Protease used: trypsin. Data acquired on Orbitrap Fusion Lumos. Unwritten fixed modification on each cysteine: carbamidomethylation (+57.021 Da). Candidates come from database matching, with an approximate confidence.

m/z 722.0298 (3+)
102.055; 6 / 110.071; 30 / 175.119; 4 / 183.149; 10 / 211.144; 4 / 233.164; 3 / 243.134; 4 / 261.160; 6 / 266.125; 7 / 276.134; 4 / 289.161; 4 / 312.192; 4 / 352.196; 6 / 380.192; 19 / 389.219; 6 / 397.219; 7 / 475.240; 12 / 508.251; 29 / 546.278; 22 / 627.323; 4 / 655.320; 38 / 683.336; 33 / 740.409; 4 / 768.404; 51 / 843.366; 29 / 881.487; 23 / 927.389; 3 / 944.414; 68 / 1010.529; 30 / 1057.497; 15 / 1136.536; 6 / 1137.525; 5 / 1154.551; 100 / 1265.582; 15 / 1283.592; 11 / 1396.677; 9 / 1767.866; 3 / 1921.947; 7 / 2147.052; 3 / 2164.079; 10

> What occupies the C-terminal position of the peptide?
Arginine (R)

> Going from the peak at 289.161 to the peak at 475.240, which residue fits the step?
Between the peaks lies a gap of 186.079, matching tryptophan (W), for which the residue mass is 186.079.

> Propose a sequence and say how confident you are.
[Acetyl]-SLHQFLLEPITCHAWNR, near certain, 99%

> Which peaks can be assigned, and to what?
102.055 a1+
110.071 imm. H
175.119 y1+
183.149 internal PI-CO
211.144 internal PI
233.164 internal FL-CO
243.134 b2+
261.160 internal FL
266.125 internal HQ
276.134 internal QF
289.161 y2+
312.192 internal PIT
352.196 a3+
380.192 b3+
389.219 internal QFL
475.240 y3+
508.251 b4+
546.278 y4+
627.323 a5+
655.320 b5+
683.336 y5+
740.409 a6+
768.404 b6+
843.366 y6+
881.487 b7+
927.389 y7-NH3+
944.414 y7+
1010.529 b8+
1057.497 y8+
1136.536 y9-H2O+
1137.525 y9-NH3+
1154.551 y9+
1265.582 y10-H2O+
1283.592 y10+
1396.677 y11+
1767.866 y14-NH3+
1921.947 y15+
2164.079 precursor+

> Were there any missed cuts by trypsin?
No site was missed.

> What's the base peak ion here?
m/z 1154.551 is labelled y9+, which refers to the last 9 residues (PITCHAWNR), charge 1+.